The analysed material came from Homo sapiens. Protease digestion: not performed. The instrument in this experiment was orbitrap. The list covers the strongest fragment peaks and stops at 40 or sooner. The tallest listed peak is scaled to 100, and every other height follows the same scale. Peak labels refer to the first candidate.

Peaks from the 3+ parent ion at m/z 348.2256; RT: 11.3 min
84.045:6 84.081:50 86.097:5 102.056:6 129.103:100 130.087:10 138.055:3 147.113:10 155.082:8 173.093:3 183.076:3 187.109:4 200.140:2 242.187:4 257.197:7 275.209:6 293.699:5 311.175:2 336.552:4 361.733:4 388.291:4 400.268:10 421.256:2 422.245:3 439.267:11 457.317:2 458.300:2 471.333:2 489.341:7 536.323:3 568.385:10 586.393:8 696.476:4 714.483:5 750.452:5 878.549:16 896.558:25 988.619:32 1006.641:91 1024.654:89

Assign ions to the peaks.
84.05 is E-H2O immonium, 84.08 is K-NH3 immonium, 86.10 is L/I immonium, 102.06 is a1, 129.10 is y1-H2O, 130.09 is y1-NH3, 147.11 is y1, 173.09 is a2, 183.08 is b2-H2O, 257.20 is y2-H2O, 275.21 is y2, 293.70 is y5²⁺, 311.18 is b3-H2O, 388.29 is y3, 439.27 is b4-H2O, 457.32 is y8²⁺, 471.33 is y4-H2O, 489.34 is y4, 536.32 is b5-H2O, 568.39 is y5-H2O, 586.39 is y5, 696.48 is y6-H2O, 714.48 is y6, 750.45 is b7-H2O, 878.55 is b8-H2O, 896.56 is b8

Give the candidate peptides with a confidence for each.
EAKKPTIKK (very strong, 99%)

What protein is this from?
Transcription factor 7 (TCF7, P36402), residues 263 to 271.

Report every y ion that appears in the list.
y1, y2, y3, y4, y5, y6 and y8.

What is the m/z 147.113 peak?
The peak at m/z 147.113 belongs to y1, i.e. the last residue (K), charge 1+.